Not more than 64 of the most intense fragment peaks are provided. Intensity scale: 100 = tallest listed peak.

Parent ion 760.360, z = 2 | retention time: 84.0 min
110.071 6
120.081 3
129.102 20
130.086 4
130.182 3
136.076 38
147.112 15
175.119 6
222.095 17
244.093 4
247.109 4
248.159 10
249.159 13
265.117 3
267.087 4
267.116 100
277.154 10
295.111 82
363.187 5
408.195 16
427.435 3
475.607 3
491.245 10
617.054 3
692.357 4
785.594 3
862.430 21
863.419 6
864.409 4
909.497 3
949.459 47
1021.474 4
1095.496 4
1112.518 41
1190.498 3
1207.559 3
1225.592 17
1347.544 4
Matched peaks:
  267.12 a2+
  295.11 b2+
  949.46 y9+
  1112.52 y10+
  136.08 Y immonium
  862.43 y8+
  129.10 y1-H2O+
  1225.59 y11+
  408.20 b3+
  147.11 y1+
  249.16 int YI-CO
  277.15 int YI
  248.16 y2+
  491.25 y4+
  363.19 y3+
  244.09 int QD
  130.09 y1-NH3+
  1095.50 y10-NH3+
Top hit: MYIYSGNSLQDTK (0.99)
Calculated mass: 1518.7024 Da; Intensity explained: 84%; Backbone bonds with an ion: 8 of 12; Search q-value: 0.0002; Precursor neutral mass: 1518.705 Da; Stretches of unproven order: M1-Y2, G6-L9

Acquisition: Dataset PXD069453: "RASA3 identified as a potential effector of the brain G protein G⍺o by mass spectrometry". The biological material was derived from Mus musculus. Sample conditions: material: whole brain lysate immunoprecipitate; treatment: anti-Gαo IP, GTPγS; dose: 100 µM nucleotide; extract: gel plug in-gel tryptic digest. Digestion enzyme: trypsin. Tandem mass spectra were obtained on Q Exactive Plus by means of HCD fragmentation.